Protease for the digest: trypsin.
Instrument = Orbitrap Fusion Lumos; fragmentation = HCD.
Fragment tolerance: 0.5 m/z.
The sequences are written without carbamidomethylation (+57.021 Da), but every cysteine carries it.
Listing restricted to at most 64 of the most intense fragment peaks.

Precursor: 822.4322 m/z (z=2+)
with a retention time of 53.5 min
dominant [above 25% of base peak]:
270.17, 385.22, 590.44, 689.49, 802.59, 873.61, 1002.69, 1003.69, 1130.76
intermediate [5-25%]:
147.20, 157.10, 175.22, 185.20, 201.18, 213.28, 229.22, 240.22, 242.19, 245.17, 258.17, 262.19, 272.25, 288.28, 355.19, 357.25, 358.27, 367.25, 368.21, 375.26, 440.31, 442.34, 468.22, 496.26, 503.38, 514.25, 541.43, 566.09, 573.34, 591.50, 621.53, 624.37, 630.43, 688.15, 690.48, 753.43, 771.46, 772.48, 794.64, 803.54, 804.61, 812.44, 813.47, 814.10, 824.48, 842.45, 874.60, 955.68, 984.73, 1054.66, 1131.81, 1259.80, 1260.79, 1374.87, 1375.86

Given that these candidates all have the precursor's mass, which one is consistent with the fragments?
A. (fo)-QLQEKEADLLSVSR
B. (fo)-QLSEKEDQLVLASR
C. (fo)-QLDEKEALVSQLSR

The peptide is (fo)-QLDEKEALVSQLSR (C).

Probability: 85%
Fragment ions: [(157.10, "b1"), (175.22, "y1"), (242.19, "a2"), (245.17, "y2-NH3"), (262.19, "y2"), (270.17, "b2"), (358.27, "y3-NH3"), (367.25, "b3-H2O"), (375.26, "y3"), (385.22, "b3"), (496.26, "b4-H2O"), (503.38, "y4"), (514.25, "b4"), (566.09, "y10++"), (573.34, "y5-NH3"), (590.44, "y5"), (591.50, "y5 M+1"), (621.53, "y11-H2O++"), (624.37, "b5-H2O"), (630.43, "y11++"), (688.15, "y12++"), (689.49, "y6"), (690.48, "y6 M+1"), (753.43, "b6-H2O"), (771.46, "b6"), (772.48, "b6 M+1"), (802.59, "y7"), (803.54, "y7 M+1"), (813.47, "parent-H2O++"), (824.48, "b7-H2O"), (842.45, "b7"), (873.61, "y8"), (874.60, "y8 M+1"), (955.68, "b8"), (984.73, "y9-H2O"), (1002.69, "y9"), (1003.69, "y9 M+1"), (1054.66, "b9"), (1130.76, "y10"), (1131.81, "y10 M+1"), (1259.80, "y11"), (1260.79, "y11 M+1"), (1374.87, "y12"), (1375.86, "y12 M+1")]